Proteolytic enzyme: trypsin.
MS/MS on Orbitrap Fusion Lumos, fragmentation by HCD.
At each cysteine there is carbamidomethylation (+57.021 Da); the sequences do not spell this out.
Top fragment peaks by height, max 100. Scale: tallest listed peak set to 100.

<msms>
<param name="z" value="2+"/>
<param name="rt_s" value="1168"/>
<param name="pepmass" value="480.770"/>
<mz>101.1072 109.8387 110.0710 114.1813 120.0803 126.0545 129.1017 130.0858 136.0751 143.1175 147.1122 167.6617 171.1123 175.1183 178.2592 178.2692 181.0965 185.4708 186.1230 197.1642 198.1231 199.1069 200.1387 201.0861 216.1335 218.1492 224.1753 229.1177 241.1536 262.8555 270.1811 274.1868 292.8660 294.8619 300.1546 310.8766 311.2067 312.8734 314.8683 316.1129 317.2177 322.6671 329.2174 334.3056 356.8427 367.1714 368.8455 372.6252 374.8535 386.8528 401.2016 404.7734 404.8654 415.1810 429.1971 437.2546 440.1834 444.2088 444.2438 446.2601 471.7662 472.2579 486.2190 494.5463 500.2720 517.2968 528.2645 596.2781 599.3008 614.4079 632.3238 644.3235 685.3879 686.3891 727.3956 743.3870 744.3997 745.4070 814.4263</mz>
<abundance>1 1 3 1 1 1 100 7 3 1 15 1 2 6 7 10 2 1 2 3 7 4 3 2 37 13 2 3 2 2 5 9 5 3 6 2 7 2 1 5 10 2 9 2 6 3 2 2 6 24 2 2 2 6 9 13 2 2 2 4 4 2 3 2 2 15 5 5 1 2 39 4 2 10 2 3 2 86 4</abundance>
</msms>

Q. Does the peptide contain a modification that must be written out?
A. No modifications to list.

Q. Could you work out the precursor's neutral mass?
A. 959.525 Da. Working: subtract the proton mass 1.00728 from the m/z, then multiply by 2.

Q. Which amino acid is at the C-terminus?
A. Lysine, written K.

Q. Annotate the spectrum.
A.
147.1122  y1
218.1492  y2
317.2177  y3
446.2601  y4
517.2968  y5
632.3238  y6
745.4070  y7
437.2546  y8++
216.1335  b2
329.2174  b3
444.2438  b4
644.3235  b6
322.6671  b6++
743.3870  b7
814.4263  b8
129.1017  y1-H2O
130.0858  y1-NH3
200.1387  y2-H2O
500.2720  y5-NH3
727.3956  y7-H2O
198.1231  b2-H2O
199.1069  b2-NH3
311.2067  b3-H2O
471.7662  p-H2O++
472.2579  p-NH3++
143.1175  int. VA-CO
171.1123  int. VA
201.0861  int. AE
229.1177  int. LD
300.1546  int. LDA
316.1129  int. DAE
415.1810  int. DAEV
429.1971  int. LDAE
101.1072  imm. K

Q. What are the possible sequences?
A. SKLDAEVAK
Reliability: firm

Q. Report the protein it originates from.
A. Catenin alpha-2 (CTNNA2, A0A2I3M703, Papio anubis), residues 695 to 703.

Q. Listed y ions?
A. y1, y2, y3, y4, y5, y6, y7 and y8.

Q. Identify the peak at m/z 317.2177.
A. m/z 317.2177 corresponds to y3, i.e. the last 3 residues (VAK), charge 1+.